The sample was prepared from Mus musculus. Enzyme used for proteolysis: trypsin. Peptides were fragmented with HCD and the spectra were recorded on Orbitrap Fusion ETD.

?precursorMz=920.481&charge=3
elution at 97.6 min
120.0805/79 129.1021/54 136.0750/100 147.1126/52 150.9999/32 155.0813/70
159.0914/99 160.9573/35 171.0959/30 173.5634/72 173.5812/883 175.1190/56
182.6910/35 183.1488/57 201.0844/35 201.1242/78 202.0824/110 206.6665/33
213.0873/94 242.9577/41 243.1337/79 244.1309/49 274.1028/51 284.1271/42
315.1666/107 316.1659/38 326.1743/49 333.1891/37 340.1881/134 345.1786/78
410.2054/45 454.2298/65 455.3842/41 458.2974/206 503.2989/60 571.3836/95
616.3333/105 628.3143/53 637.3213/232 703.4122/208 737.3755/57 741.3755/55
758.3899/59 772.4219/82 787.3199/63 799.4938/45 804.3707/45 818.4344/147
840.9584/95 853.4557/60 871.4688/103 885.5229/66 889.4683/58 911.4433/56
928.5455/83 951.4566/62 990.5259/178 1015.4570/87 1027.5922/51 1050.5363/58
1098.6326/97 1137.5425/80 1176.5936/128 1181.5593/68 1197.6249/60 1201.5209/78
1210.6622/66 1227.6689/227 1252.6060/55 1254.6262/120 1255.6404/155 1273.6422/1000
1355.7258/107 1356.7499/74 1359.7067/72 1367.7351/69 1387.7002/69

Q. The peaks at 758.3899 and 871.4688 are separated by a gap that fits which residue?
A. The difference is 113.0789, which corresponds to leucine or isoleucine (L/I), residue mass 113.0841.

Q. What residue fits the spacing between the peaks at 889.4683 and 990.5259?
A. The match is threonine (T): gap 101.0576, residue mass 101.0477.

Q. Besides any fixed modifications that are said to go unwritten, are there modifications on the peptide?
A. No, there is none to report.

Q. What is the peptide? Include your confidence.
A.
1. SNLVGMGVIPLEYLPGETADSLGLTGR (prob. 99%)

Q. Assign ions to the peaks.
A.
136.0750	imm(Y)
175.1190	y1
202.0824	b2
274.1028	internal ADS
284.1271	internal PGE
315.1666	b3
316.1659	y3-NH3
333.1891	y3
340.1881	internal PLE
454.2298	b5-NH3
503.2989	y5
616.3333	internal PLEYL
628.3143	y13-H2O 2+
637.3213	y13 2+
703.4122	y7
758.3899	b8
818.4344	y8
853.4557	b9-H2O
871.4688	b9
889.4683	y9
990.5259	y10
1176.5936	y12
1210.6622	b12
1255.6404	y13-H2O
1273.6422	y13
1355.7258	b13-H2O

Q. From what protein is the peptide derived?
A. Cytoplasmic aconitate hydratase (Aco1, P28271), residues 806 to 832.